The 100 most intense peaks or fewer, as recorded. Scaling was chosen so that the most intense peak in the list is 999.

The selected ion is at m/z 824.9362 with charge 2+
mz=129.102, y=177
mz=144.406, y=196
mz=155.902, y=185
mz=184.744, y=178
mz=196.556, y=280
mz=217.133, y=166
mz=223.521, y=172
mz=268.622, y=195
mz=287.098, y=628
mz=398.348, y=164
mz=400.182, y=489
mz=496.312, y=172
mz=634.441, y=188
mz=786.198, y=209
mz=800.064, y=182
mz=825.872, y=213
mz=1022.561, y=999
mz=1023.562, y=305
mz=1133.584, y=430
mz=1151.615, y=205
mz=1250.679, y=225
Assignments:
* 1022.561 = y9
* 287.098 = b3 +DGN
* 400.182 = b4 +L
* 129.102 = y1-H2O
* 1133.584 = y10-NH3
* 1023.562 = y9 iso1
Candidates, best first:
#1 DGNLVQPAEIQSHLK	tentative
Precursor neutral mass: 1647.858 Da

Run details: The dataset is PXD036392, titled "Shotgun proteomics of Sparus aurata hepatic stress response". Sample species: Sparus aurata. Conditions of this sample: material: liver; trial: overcrowding; time: 54 days. The protease used was trypsin. Measured on Q Exactive.